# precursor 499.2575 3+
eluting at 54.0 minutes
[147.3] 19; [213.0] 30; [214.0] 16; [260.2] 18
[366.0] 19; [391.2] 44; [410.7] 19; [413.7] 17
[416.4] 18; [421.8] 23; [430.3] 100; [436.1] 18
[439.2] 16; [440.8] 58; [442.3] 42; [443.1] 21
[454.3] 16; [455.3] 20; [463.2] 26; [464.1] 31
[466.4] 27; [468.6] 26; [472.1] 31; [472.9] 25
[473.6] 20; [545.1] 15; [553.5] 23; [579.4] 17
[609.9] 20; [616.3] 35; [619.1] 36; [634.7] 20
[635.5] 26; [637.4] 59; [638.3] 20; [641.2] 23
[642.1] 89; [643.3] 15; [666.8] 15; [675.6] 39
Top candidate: [Carbamidomethyl]-RTTAENEFVMLK [high]
Theoretical neutral mass: 1494.7501 Da
Error: +0.4 ppm
Matched intensity: 52%
Bond coverage: 8 of 11
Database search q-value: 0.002
Order not fixed by the main ion series: A4-E5, F8-V9
Identified fragments: 147.3 y1 | 260.2 y2 | 391.2 y3 | 637.4 y5 | 440.8 y7²⁺ | 642.1 y11²⁺ | 416.4 b3 | 616.3 b5 | 366.0 b6²⁺ | 430.3 b7²⁺ | 553.5 b9²⁺ | 619.1 b10²⁺ | 675.6 b11²⁺ | 609.9 b10-H2O²⁺ | 638.3 y5 M+1

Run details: Biological source: Homo sapiens. Conditions of this sample: strain: 38HK (HPV38 E6/E7-transformed keratinocytes); material: nuclear protein extract; extract: tandem affinity purification (IgG then calmodulin). Proteins were cut into peptides with trypsin. Data were collected with CID fragmentation on LTQ Orbitrap Elite. MS2 resolution: low (0.5 m/z tolerance).